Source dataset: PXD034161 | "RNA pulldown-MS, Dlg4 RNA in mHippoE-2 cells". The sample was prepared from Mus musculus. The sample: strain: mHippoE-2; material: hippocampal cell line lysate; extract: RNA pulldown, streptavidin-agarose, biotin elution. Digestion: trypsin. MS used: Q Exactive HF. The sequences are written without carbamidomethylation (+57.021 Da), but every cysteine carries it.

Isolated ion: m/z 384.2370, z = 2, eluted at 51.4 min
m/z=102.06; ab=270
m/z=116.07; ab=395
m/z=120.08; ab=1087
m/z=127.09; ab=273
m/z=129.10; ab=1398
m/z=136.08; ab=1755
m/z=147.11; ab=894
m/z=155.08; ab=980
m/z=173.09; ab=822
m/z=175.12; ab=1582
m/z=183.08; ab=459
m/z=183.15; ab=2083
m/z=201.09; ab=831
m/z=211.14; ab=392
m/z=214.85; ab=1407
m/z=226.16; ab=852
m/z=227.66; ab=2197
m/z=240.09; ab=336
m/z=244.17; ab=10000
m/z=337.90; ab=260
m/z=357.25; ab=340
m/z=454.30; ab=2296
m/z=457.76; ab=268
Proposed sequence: EALPIPK (very high)
Molecular formula: C36H62N8O10 | Calculated mass: 766.4589 Da | Mass error: +0.7 ppm | Explained intensity: 73% | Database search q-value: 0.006 | Stretches of unproven order: E1-A2
Peak labels:
mz,ion
244.17,y2
454.30,y4
227.66,y4^2+
183.15,int(LP-CO)
129.10,y1-H2O
147.11,y1
226.16,y2-H2O
201.09,b2
173.09,a2
183.08,b2-H2O
211.14,int(LP)
357.25,y3
102.06,a1